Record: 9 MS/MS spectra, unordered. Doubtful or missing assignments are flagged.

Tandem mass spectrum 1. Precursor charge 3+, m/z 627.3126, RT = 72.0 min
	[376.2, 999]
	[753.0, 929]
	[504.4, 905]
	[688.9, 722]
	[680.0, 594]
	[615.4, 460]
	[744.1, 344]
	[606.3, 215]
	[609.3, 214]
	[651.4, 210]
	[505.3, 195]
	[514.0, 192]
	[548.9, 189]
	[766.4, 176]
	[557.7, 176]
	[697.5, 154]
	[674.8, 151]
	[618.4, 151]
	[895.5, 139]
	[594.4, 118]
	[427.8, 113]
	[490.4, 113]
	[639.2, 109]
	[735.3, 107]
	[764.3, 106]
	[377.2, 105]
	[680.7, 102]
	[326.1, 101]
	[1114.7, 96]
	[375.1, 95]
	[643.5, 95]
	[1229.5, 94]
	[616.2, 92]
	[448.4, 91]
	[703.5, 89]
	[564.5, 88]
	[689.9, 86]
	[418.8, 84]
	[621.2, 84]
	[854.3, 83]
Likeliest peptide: THMVVANTMEDFQK[+229.1629], 99%
Calculated monoisotopic mass: 1878.9171 Da; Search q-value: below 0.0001; Neutral mass: 1878.916 Da
Fragment matches:
376.2 → y1
504.4 → y2
651.4 → y3
326.1 → y3^2+
766.4 → y4
895.5 → y5
448.4 → y5^2+
514.0 → y6^2+
564.5 → y7^2+
639.2 → b6
854.3 → b8
427.8 → b8^2+
557.7 → b10^2+
1229.5 → b11
615.4 → b11^2+
688.9 → b12^2+
753.0 → b13^2+
697.5 → y10-18^2+
735.3 → b7-18
418.8 → b8-18^2+
548.9 → b10-18^2+
606.3 → b11-18^2+
680.0 → b12-18^2+
505.3 → y2 isotope

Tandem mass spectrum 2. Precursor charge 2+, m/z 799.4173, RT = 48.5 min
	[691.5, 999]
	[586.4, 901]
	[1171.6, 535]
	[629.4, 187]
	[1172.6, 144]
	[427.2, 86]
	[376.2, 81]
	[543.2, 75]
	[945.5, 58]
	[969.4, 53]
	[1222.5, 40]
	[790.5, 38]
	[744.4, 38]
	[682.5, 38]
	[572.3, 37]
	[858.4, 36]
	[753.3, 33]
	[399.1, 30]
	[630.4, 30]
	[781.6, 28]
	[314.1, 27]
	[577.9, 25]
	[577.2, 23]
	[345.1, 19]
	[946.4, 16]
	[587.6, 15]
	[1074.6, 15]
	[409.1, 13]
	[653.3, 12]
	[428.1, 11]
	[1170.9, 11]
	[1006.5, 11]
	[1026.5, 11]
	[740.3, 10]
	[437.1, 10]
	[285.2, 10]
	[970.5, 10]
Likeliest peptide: SEPIPESNDGPVK[+229.1629], 99%
Calculated monoisotopic mass: 1596.8198 Da; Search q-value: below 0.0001; Neutral mass: 1596.820 Da
Fragment matches:
376.2 → y1
572.3 → y3
629.4 → y4
744.4 → y5
858.4 → y6
945.5 → y7
1171.6 → y9
586.4 → y9^2+
691.5 → y11^2+
314.1 → b3
427.2 → b4
653.3 → b6
740.3 → b7
969.4 → b9
1026.5 → b10
1222.5 → b12
577.2 → y9-18^2+
682.5 → y11-18^2+
399.1 → a4
790.5 → prec-18^2+
428.1 → b4 isotope
630.4 → y4 isotope
946.4 → y7 isotope
970.5 → b9 isotope
1172.6 → y9 isotope

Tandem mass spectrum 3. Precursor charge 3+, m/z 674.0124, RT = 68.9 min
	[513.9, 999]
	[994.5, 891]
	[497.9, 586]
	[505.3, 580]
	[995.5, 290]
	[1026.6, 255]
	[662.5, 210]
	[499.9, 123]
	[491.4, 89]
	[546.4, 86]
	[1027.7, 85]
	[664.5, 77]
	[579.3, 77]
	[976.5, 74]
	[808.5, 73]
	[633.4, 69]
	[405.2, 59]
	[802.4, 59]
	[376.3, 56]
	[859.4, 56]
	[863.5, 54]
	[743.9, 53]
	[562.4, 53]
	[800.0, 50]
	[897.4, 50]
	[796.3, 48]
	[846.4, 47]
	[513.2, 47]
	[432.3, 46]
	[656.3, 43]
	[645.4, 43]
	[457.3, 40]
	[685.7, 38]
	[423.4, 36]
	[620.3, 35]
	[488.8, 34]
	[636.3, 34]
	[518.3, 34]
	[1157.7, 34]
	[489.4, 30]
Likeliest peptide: K[+229.1629]VYENYPTYDLTER, 90%; alternatively [+229.1629]-KVYENYPTYDLTER, 10%
The fragments leave the site open.
Calculated monoisotopic mass: 2019.0152 Da; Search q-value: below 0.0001; Neutral mass: 2019.015 Da
Fragment matches for the leading candidate:
405.2 → y3
518.3 → y4
633.4 → y5
796.3 → y6
897.4 → y7
994.5 → y8
497.9 → y8^2+
1157.7 → y9
579.3 → y9^2+
636.3 → y10^2+
457.3 → b2
620.3 → b3
863.5 → b5
432.3 → b5^2+
1026.6 → b6
513.9 → b6^2+
562.4 → b7^2+
808.5 → b11^2+
976.5 → y8-18
488.8 → y8-18^2+
846.4 → b5-17
995.5 → y8 isotope
1027.7 → b6 isotope

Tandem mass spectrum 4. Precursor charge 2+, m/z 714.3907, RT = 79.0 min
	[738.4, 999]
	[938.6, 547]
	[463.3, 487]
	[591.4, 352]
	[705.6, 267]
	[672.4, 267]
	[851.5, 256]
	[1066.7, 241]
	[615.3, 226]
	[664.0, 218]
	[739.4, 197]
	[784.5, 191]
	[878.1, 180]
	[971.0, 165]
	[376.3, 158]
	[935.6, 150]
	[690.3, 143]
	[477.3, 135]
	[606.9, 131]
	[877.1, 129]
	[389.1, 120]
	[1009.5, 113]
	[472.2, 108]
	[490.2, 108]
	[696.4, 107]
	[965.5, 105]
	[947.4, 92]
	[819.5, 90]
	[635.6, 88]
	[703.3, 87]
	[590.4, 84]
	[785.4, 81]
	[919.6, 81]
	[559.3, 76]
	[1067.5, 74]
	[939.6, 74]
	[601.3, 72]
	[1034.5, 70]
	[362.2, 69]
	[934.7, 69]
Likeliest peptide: TPYGASIFQSK[+229.1629], 99%
Calculated monoisotopic mass: 1426.7659 Da; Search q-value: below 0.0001; Neutral mass: 1426.767 Da
Fragment matches:
376.3 → y1
463.3 → y2
591.4 → y3
738.4 → y4
851.5 → y5
938.6 → y6
1009.5 → y7
1066.7 → y8
615.3 → y9^2+
664.0 → y10^2+
362.2 → b3
490.2 → b5
690.3 → b7
965.5 → b9
472.2 → b5-18
559.3 → b6-18
672.4 → b7-18
819.5 → b8-18
947.4 → b9-18
1034.5 → b10-18
705.6 → prec-18^2+
739.4 → y4 isotope
939.6 → y6 isotope
1067.5 → y8 isotope

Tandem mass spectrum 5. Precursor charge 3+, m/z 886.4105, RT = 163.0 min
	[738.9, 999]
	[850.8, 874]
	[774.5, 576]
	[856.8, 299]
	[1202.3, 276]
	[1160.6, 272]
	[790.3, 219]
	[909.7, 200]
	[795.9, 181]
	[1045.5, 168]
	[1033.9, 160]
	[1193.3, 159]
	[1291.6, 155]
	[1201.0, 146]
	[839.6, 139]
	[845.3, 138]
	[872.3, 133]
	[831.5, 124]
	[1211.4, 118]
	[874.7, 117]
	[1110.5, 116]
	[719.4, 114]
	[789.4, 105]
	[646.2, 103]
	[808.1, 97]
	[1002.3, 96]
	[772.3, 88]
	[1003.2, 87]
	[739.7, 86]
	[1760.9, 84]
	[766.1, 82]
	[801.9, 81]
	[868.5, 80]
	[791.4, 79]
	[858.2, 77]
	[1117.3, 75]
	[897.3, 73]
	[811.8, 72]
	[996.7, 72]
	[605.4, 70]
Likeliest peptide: [+229.1629]-VYINYYDMNAANVGWNN[+0.9840]STFA, 45%; alternatively [+229.1629]-VYINYYDMNAANVGWN[+0.9840]NSTFA, 40%
The fragments leave the site open.
Neutral mass: 2656.210 Da
Fragment matches for the leading candidate:
897.3 → y8
1110.5 → y10
605.4 → b3
719.4 → b4
1045.5 → b6
1160.6 → b7
1291.6 → b8
738.9 → b10^2+
774.5 → b11^2+
831.5 → b12^2+
1760.9 → b13
909.7 → b14^2+
1002.3 → b15^2+
1117.3 → b17^2+
1211.4 → b19^2+
1202.3 → b19-18^2+

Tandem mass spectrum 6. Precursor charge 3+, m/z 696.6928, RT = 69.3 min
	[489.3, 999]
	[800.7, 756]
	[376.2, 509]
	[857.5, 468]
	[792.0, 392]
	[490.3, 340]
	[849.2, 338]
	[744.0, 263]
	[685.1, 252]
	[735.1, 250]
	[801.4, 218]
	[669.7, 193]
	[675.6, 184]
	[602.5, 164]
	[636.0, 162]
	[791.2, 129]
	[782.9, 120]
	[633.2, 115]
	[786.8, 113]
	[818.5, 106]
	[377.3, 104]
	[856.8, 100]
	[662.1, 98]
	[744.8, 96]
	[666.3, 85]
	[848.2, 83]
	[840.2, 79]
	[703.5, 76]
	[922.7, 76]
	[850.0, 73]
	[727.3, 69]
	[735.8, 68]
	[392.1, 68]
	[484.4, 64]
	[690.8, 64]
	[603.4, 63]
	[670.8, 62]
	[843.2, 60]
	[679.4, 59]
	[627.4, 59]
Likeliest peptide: M[+15.9949]PFPVNHGASSEDTLLK[+229.1629], 99%
Calculated monoisotopic mass: 2087.0560 Da; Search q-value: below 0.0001; Neutral mass: 2087.057 Da
Fragment matches:
376.2 → y1
489.3 → y2
602.5 → y3
703.5 → y4
818.5 → y5
849.2 → y14^2+
922.7 → y15^2+
392.1 → b3
484.4 → b9^2+
636.0 → b12^2+
744.0 → b14^2+
856.8 → b16^2+
848.2 → b16-18^2+
800.7 → y13^2+ or b15^2+
690.8 → prec-18^3+
377.3 → y1 isotope
490.3 → y2 isotope
603.4 → y3 isotope

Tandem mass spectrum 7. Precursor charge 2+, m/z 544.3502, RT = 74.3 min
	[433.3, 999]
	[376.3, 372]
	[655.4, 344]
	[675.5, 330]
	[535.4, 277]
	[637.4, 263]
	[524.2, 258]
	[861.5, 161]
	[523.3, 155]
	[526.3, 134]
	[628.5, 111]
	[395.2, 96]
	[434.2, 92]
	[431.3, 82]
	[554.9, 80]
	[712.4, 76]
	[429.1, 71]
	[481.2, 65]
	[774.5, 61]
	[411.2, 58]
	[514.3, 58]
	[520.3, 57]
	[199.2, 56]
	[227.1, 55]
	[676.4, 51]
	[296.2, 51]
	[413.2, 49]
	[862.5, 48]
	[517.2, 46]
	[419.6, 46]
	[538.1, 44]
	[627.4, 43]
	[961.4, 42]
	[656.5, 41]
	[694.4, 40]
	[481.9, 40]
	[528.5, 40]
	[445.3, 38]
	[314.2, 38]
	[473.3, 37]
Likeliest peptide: ILSVELGK[+229.1629], 99%
Calculated monoisotopic mass: 1086.6852 Da; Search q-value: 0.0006; Neutral mass: 1086.686 Da
Fragment matches:
376.3 → y1
433.3 → y2
675.5 → y4
774.5 → y5
861.5 → y6
431.3 → y6^2+
227.1 → b2
314.2 → b3
413.2 → b4
655.4 → b6
712.4 → b7
296.2 → b3-18
395.2 → b4-18
524.2 → b5-18
637.4 → b6-18
694.4 → b7-18
199.2 → a2
514.3 → a5
627.4 → a6
535.4 → prec-18^2+
434.2 → y2 isotope
656.5 → b6 isotope
676.4 → y4 isotope
862.5 → y6 isotope

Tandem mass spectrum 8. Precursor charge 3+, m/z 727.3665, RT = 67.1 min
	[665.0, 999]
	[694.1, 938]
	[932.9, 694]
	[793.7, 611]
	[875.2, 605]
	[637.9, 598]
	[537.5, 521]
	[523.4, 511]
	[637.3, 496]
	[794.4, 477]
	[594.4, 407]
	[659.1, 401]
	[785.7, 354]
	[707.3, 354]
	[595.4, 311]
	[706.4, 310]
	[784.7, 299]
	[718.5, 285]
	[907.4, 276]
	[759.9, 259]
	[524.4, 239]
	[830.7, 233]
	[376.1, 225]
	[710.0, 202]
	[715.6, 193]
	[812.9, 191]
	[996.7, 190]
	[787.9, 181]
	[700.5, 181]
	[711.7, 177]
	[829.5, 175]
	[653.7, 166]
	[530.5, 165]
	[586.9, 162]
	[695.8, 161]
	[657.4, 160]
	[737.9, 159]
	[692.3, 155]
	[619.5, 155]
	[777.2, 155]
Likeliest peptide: TSQDYQALTVHDNLAM[+15.9949]K[+229.1629], 99%
Calculated monoisotopic mass: 2179.0782 Da; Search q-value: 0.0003; Neutral mass: 2179.078 Da
Fragment matches:
376.1 → y1
523.4 → y2
594.4 → y3
707.3 → y4
537.5 → y7^2+
586.9 → y8^2+
637.3 → y9^2+
694.1 → y10^2+
793.7 → y12^2+
875.2 → y13^2+
932.9 → y14^2+
996.7 → y15^2+
665.0 → y15^3+
794.4 → b7
907.4 → b8
829.5 → b15^2+
524.4 → y2 isotope

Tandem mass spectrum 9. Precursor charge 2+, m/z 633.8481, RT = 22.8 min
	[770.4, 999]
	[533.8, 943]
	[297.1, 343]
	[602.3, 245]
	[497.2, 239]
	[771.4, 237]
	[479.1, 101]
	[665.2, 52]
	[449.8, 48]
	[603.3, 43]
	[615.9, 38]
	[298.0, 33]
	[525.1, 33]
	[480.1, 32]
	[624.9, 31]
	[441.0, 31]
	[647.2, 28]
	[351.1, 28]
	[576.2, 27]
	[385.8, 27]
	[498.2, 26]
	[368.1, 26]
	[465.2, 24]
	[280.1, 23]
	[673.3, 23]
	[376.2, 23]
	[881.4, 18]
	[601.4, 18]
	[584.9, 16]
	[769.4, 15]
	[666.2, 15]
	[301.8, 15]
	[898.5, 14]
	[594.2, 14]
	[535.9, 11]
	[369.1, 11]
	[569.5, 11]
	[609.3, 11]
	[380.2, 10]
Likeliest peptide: EAPAQPAPEK[+229.1629], 99%
Calculated monoisotopic mass: 1265.6819 Da; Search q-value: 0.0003; Neutral mass: 1265.682 Da
Fragment matches:
376.2 → y1
602.3 → y3
673.3 → y4
770.4 → y5
385.8 → y5^2+
449.8 → y6^2+
533.8 → y8^2+
497.2 → b5
594.2 → b6
665.2 → b7
280.1 → b3-18
351.1 → b4-18
479.1 → b5-18
576.2 → b6-18
647.2 → b7-18
624.9 → prec-18^2+
498.2 → b5 isotope
603.3 → y3 isotope
666.2 → b7 isotope
771.4 → y5 isotope

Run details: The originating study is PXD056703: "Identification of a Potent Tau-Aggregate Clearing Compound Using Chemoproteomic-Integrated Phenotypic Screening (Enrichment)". Sample origin: Homo sapiens. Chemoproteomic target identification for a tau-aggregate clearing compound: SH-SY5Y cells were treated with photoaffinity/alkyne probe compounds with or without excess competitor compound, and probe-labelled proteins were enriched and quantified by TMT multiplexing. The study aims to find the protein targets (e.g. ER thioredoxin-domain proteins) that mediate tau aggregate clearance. Experimental condition: strain: SH-SY5Y; material: cell lysate; extract: streptavidin enrichment of probe-labelled proteins. Proteins were digested with trypsin. MS2 spectra: CID, acquired on Orbitrap Fusion Lumos. The fragment scans are low resolution (about ±0.5 m/z).